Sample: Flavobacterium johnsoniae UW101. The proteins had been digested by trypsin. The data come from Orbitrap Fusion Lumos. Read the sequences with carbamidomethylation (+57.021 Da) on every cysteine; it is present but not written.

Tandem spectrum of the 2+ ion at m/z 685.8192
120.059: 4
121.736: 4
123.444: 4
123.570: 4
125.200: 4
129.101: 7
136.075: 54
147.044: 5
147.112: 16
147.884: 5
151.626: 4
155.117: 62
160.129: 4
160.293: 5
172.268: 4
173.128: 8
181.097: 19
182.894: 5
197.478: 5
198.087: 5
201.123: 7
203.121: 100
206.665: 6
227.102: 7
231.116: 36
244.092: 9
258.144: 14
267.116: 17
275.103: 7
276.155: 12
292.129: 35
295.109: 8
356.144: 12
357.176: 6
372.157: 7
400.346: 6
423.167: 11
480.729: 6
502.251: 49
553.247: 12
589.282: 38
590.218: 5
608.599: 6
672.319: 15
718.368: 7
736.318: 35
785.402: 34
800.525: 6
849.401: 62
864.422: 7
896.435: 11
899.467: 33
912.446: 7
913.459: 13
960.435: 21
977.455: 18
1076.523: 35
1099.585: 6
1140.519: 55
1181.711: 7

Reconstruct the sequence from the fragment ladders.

The neutral mass is 1369.624 Da for the 2+ precursor at m/z 685.8192.

y series from the C-terminal end, starting value H2O + H+ (19.018):
y1 147.112: +128.094 = K
y2 276.155: +129.043 = E
y4 502.251: +226.096 = a mass that would fit E + P
y5 589.282: +87.031 = S
y6 736.318: +147.036 = M(+15.99)
y7 849.401: +113.083 = L/I
y8 977.455: +128.054 = Q
y9 1140.519: +163.064 = Y
Last y ion to whole peptide (MH+): 230.11 = a mass that would fit M + V

So far the sequence reads <230.11>YQLM[+15.9949]S<226.096>EK, with masses in place of the unread parts. Read L as L or I.

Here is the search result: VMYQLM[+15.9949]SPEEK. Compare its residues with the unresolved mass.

Gap 230.11 -> VM (230.109)
Gap 226.096 -> PE (226.095)
The peptide's calculated mass is 1369.626 Da.

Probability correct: 99%
Fragment ions: 129.10 is y1-H2O; 136.08 is Y immonium; 147.11 is y1; 203.12 is a2; 227.10 is int(PE); 231.12 is b2; 258.14 is y2-H2O; 267.12 is int(MY-CO); 276.16 is y2; 292.13 is int(YQ); 295.11 is int(MY); 356.14 is int(PEE); 423.17 is int(MYQ); 502.25 is y4; 589.28 is y5; 672.32 is y6-CH4SO; 736.32 is y6; 785.40 is y7-CH4SO; 849.40 is y7; 913.46 is y8-CH4SO; 960.44 is y8-NH3; 977.46 is y8; 1076.52 is y9-CH4SO; 1140.52 is y9